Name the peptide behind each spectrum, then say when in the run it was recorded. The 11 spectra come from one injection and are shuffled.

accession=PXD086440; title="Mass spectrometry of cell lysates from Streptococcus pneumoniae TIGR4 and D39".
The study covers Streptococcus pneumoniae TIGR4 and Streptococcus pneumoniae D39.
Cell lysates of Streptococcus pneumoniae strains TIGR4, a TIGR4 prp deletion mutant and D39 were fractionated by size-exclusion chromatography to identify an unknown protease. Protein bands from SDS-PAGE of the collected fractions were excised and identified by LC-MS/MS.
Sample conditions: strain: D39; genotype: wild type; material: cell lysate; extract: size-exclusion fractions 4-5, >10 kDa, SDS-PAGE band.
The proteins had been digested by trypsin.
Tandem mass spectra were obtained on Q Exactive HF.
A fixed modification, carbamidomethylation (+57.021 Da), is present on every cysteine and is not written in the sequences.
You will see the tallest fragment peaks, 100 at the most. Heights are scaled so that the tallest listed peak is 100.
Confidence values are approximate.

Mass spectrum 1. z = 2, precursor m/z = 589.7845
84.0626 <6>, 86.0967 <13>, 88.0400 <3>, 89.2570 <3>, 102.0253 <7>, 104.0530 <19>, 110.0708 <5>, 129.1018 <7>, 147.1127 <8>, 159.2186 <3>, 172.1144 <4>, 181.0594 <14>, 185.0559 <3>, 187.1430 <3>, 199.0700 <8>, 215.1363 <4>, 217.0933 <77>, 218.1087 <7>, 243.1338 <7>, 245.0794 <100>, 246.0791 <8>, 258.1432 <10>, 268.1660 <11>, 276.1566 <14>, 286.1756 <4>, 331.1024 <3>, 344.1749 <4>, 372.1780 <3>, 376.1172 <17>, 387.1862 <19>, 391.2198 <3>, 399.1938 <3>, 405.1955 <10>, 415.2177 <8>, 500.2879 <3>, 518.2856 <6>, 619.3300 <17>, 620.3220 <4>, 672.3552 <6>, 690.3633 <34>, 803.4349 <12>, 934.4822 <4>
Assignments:
147.11 → y1
276.16 → y2
405.20 → y3
518.29 → y4
619.33 → y5
690.36 → y6
803.43 → y7
934.48 → y8
245.08 → b2
376.12 → b3
129.10 → y1-H2O
258.14 → y2-H2O
387.19 → y3-H2O
672.36 → y6-H2O
88.04 → a1
243.13 → internal-IE
268.17 → internal-IAT-H2O
286.18 → internal-IAT
372.18 → internal-IEE
415.22 → internal-ATIE
86.10 → Imm-L/I
104.05 → Imm-M
Candidate sequences:
* DEMIATIEEK (confidence 0.99)
RT (min): 55.7

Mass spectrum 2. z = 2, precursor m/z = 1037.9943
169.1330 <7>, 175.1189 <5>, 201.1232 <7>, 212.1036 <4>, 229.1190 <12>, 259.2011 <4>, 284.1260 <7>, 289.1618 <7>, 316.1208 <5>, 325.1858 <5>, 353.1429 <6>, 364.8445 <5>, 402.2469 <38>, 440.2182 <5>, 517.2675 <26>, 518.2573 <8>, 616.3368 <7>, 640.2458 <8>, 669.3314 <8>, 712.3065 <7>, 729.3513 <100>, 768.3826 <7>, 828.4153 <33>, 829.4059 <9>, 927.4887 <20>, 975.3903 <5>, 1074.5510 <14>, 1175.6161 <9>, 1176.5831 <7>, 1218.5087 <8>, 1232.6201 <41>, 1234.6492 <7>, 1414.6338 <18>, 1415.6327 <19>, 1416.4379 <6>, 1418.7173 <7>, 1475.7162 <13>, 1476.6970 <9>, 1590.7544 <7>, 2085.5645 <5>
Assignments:
175.12 → y1
289.16 → y3
402.25 → y4
517.27 → y5
729.35 → y7
828.42 → y8
927.49 → y9
1074.55 → y10
1175.62 → y11
1232.62 → y12
1418.72 → y13
1475.72 → y14
229.12 → b2
640.25 → b7-NH3
201.12 → a2
Candidate sequences:
* VEADANGWGTFVVPDDIGGR (confidence 0.99)
RT (min): 76.0

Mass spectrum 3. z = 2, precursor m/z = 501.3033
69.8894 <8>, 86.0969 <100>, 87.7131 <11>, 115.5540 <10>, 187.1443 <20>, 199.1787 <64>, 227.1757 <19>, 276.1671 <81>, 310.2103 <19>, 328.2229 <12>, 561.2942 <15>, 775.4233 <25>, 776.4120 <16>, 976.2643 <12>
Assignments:
276.17 → y2
561.29 → y5
775.42 → y7
227.18 → b2
328.22 → b3
310.21 → b3-H2O
199.18 → a2
86.10 → Imm-L/I
Candidate sequences:
* IITILGDTR (confidence 0.99)
RT (min): 62.5

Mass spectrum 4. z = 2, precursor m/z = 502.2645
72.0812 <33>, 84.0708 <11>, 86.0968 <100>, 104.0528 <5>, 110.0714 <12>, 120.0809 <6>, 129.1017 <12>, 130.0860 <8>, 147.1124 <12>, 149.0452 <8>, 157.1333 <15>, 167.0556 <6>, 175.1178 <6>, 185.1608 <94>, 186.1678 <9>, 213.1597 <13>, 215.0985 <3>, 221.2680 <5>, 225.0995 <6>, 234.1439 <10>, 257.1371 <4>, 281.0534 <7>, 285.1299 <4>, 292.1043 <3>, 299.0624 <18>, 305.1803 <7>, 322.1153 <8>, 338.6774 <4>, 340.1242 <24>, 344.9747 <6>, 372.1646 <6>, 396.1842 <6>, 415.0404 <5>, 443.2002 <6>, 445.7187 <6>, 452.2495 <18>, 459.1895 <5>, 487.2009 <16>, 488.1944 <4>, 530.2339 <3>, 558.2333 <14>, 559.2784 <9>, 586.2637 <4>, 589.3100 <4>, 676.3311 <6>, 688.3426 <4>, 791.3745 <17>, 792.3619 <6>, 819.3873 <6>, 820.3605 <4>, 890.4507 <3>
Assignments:
147.11 → y1
234.14 → y2
305.18 → y3
452.25 → y4
589.31 → y5
676.33 → y6
338.68 → y6 2+
791.37 → y7
396.18 → y7 2+
890.45 → y8
445.72 → y8 2+
213.16 → b2
129.10 → y1-H2O
130.09 → y1-NH3
225.10 → internal-SH
322.12 → internal-DSH-H2O
340.12 → internal-DSH
372.16 → internal-SHF
443.20 → internal-SHFA
72.08 → Imm-V
86.10 → Imm-L/I
110.07 → Imm-H
120.08 → Imm-F
Candidate sequences:
* LVDSHFASK (confidence 0.99)
RT (min): 38.1

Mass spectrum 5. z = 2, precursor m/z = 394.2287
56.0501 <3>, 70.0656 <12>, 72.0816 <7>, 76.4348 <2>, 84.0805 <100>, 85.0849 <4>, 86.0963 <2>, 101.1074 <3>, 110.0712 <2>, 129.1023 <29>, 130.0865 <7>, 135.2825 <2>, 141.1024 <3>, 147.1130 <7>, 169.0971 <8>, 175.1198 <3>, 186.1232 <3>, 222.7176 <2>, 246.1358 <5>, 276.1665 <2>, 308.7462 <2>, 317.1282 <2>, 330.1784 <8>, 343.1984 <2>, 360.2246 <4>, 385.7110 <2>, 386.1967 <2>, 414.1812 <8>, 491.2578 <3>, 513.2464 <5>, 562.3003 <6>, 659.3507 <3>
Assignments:
147.11 → y1
360.22 → y3
491.26 → y4
246.14 → y4 2+
562.30 → y5
659.35 → y6
330.18 → y6 2+
129.10 → y1-H2O
130.09 → y1-NH3
343.20 → y3-NH3
101.11 → a1
385.71 → p-NH3 2+
317.13 → internal-AMN
414.18 → internal-PAMN
513.25 → internal-PAMNV
70.07 → Imm-P
72.08 → Imm-V
84.08 → Imm-K-NH3
85.08 → Imm-K-NH3 isotope
Candidate sequences:
* KPAMNVK (confidence 0.99)
RT (min): 16.4

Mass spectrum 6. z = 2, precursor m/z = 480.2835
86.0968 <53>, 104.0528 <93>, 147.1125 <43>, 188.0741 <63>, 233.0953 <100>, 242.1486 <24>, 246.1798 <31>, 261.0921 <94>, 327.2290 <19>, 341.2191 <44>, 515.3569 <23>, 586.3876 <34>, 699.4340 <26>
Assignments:
147.11 → y1
246.18 → y2
515.36 → y5
586.39 → y6
261.09 → b2
233.10 → a2
242.15 → internal-IAG
341.22 → internal-AGIV
86.10 → Imm-L/I
104.05 → Imm-M
Candidate sequences:
* MEIAGIVVK (confidence 0.99)
RT (min): 68.5

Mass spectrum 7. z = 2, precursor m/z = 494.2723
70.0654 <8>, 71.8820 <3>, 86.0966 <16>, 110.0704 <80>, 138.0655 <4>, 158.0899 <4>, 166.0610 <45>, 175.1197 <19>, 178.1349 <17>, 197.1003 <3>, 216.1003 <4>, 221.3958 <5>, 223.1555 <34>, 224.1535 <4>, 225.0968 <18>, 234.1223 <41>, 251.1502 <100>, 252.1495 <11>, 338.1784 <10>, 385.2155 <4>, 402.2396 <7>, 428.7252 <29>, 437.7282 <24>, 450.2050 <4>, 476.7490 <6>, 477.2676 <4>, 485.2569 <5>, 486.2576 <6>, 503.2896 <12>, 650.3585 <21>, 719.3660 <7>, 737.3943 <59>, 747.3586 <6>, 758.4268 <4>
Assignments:
175.12 → y1
402.24 → y4
503.29 → y5
252.15 → y5 2+
650.36 → y6
737.39 → y7
437.73 → y8 2+
251.15 → b2
338.18 → b3
485.26 → b4
158.09 → y1-NH3
385.22 → y4-NH3
486.26 → y5-NH3
428.73 → y8-H2O 2+
234.12 → b4-H2O 2+
223.16 → a2
225.10 → internal-HS
86.10 → Imm-L/I
110.07 → Imm-H
Candidate sequences:
* LHSFTGGLR (confidence 0.99)
RT (min): 47.5

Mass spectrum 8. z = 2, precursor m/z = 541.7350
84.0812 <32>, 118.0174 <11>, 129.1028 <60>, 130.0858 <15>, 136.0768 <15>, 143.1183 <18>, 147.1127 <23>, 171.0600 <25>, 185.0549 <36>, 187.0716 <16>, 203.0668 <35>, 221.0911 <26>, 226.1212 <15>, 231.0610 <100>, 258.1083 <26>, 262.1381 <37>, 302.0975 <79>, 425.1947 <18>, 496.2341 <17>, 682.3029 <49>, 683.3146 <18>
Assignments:
147.11 → y1
262.14 → y2
496.23 → y4
682.30 → y6
231.06 → b2
302.10 → b3
129.10 → y1-H2O
130.09 → y1-NH3
203.07 → a2
187.07 → internal-DA
258.11 → internal-GEA
84.08 → Imm-K-NH3
136.08 → Imm-Y
Candidate sequences:
* DDAVGEAYDK (confidence 0.99)
RT (min): 38.0

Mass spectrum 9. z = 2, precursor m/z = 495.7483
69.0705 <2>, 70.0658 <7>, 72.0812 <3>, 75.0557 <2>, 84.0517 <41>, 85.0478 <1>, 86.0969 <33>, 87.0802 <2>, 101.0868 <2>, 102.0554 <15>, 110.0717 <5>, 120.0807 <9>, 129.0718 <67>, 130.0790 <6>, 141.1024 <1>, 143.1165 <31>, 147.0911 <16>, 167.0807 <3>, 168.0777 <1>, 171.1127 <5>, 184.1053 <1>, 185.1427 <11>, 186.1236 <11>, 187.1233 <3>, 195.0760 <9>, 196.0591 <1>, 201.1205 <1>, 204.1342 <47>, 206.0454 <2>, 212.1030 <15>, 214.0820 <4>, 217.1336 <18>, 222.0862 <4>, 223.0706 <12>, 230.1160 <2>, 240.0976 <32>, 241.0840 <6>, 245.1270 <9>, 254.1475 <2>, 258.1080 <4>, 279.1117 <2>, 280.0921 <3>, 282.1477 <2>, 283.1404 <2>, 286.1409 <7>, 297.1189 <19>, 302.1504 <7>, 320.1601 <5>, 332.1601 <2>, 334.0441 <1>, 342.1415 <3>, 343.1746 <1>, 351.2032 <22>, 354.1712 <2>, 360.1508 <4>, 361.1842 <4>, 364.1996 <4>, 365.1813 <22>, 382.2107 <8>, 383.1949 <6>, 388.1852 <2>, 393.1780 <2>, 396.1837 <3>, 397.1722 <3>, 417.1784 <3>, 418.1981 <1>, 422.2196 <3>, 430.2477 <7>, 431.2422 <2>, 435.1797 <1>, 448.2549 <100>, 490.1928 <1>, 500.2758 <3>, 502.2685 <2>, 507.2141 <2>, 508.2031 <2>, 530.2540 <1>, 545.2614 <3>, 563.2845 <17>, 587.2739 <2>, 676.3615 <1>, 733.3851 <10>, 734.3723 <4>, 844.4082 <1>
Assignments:
204.13 → y2
351.20 → y3
448.25 → y4
563.28 → y5
282.15 → y5 2+
676.36 → y6
733.39 → y7
258.11 → b2
186.12 → y2-H2O
430.25 → y4-H2O
545.26 → y5-H2O
844.41 → y8-NH3
422.22 → y8-H2O 2+
240.10 → b2-H2O
241.08 → b2-NH3
297.12 → b3-H2O
102.06 → a1
230.12 → a2
143.12 → internal-GI-CO
171.11 → internal-GI
217.13 → internal-PF-CO
245.13 → internal-PF
286.14 → internal-GID
302.15 → internal-PFG
383.19 → internal-GIDP
417.18 → internal-DPFG
70.07 → Imm-P
86.10 → Imm-L/I
120.08 → Imm-F
Candidate sequences:
* EQGIDPFGK (confidence 0.99)
RT (min): 54.3

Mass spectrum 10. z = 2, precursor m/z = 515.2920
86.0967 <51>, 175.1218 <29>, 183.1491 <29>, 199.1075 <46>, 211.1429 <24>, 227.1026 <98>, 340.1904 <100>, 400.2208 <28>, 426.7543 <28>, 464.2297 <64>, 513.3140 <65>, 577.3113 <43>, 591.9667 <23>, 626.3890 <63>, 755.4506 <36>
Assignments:
175.12 → y1
464.23 → y4
577.31 → y5
211.14 → b2
340.19 → b3
513.31 → y5-CH4SO
183.15 → a2
199.11 → internal-PE-CO
227.10 → internal-PE
86.10 → Imm-L/I
Candidate sequences:
* LPEIIAAM[+15.9949]R (confidence 0.99)
RT (min): 58.0

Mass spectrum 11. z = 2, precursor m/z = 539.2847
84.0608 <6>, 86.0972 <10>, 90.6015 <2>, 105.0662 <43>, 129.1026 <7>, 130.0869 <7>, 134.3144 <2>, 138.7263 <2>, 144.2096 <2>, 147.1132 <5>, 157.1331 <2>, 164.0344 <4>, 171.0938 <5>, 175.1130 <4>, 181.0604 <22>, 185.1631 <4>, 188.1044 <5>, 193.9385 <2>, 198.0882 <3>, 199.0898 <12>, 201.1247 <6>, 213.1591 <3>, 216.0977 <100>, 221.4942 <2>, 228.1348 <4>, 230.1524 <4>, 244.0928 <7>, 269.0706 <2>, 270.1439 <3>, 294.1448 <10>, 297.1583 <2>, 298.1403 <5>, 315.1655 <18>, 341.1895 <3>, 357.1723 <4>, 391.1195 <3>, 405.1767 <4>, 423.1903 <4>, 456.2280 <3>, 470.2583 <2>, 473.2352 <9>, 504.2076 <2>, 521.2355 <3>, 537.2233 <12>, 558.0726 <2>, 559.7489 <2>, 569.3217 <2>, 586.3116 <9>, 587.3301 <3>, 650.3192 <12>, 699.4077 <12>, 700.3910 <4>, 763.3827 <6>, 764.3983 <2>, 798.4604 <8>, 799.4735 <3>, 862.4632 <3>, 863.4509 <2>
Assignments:
147.11 → y1
294.14 → y2
423.19 → y3
537.22 → y4
650.32 → y5
862.46 → y7
216.10 → b2
315.17 → b3
129.10 → y1-H2O
130.09 → y1-NH3
405.18 → y3-H2O
473.24 → y4-CH4SO
198.09 → b2-H2O
297.16 → b3-H2O
298.14 → b3-NH3
188.10 → a2
185.16 → internal-VL-CO
213.16 → internal-VL
228.13 → internal-QV
244.09 → internal-NE
470.26 → internal-LINE
504.21 → internal-INEM[+15.9949]
86.10 → Imm-L/I
Candidate sequences:
* SQVLINEM[+15.9949]K (confidence 0.99)
RT (min): 51.6